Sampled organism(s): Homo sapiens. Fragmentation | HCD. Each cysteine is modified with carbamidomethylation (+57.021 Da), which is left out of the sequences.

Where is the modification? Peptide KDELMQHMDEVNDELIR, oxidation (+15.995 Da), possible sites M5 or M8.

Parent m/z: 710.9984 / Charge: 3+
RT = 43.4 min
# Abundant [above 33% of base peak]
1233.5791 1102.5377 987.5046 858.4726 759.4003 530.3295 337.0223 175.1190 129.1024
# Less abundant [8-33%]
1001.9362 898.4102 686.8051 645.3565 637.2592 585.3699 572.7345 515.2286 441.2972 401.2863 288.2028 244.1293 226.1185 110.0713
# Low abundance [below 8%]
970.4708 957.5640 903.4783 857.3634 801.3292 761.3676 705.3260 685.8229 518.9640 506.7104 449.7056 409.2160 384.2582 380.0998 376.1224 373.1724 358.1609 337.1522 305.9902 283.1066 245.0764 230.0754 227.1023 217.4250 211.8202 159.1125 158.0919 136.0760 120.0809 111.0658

When tested against y11(2+) at 685.8229, b7 at 898.4102 and y10 at 1233.5791, the placement at M5 holds and the placement at M8 does not. M5 is the modified position, so the peptide reads KDELM(+15.99)QHMDEVNDELIR.

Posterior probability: 99%
Identified fragments: 175.12 (y1), 288.20 (y2), 401.29 (y3), 530.33 (y4), 645.36 (y5), 759.40 (y6), 858.47 (y7), 987.50 (y8), 1102.54 (y9), 1233.58 (y10), 685.82 (y11(2+)), 244.13 (b2), 373.17 (b3), 898.41 (b7), 449.71 (b7(2+)), 515.23 (b8(2+)), 637.26 (b10(2+)), 801.33 (b13(2+)), 158.09 (y1-NH3), 384.26 (y3-NH3), 226.12 (b2-H2O), 227.10 (b2-NH3), 506.71 (b8-NH3(2+)), 705.33 (precursor-NH3(3+)), 230.08 (internal ND), 245.08 (internal DE), 358.16 (internal DEL), 110.07 (imm(H))